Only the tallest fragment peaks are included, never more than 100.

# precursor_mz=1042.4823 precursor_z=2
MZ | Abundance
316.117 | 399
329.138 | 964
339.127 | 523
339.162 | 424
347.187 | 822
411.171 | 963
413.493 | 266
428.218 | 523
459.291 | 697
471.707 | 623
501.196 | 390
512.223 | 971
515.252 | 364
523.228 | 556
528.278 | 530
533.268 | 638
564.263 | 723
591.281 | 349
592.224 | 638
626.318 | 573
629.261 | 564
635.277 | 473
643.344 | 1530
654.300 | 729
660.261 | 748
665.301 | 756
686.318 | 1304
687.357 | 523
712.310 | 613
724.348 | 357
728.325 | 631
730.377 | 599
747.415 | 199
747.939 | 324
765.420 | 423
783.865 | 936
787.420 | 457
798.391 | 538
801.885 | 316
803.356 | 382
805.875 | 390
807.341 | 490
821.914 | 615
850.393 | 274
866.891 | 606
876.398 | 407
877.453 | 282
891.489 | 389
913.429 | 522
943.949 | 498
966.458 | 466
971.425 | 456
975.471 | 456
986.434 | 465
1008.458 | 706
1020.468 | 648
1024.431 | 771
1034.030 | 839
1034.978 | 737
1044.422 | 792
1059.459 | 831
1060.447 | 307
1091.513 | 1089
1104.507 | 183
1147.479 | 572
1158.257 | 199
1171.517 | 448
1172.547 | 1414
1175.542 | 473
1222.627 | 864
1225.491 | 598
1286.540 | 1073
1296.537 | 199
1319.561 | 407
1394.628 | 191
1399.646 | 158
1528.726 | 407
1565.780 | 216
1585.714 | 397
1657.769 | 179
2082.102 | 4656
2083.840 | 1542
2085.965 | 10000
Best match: AQELNELDYYDSPSVNAR
ID confidence: 90%
Formula: C89H134N24O34
Error: +0.3 ppm
Share of listed intensity explained: 15%
Cleavages seen: 7 of 17
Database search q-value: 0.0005
Source protein: Alpha-actinin-1 (Actn1, Q7TPR4)
Residues: 458-475
Protein's organism: Mus musculus
Termini: one end was not made by the enzyme
Order not shown by the fragments: A1-E3, L4-E6, Y10-D11, P13-R18
Assignments:
b3 329.138
y5-H2O 528.278
y6-NH3 626.318
y11-NH3++ 635.277
y6 643.344
y7 730.377
b7 798.391
b8 913.429
y9 1008.458
b9-NH3 1059.459
y10 1171.517
y11 1286.540
y12 1399.646

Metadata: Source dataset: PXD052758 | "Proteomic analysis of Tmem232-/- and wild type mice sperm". Biological source: Mus musculus. Recorded for this sample: material: sperm from caudal epididymis; time: 8 weeks old; multiplexed genotypes: Tmem232 knockout and wild type. Digestion enzyme: trypsin. Analysis was carried out on timsTOF Pro. Note that fragments of known charge are reported as if singly charged.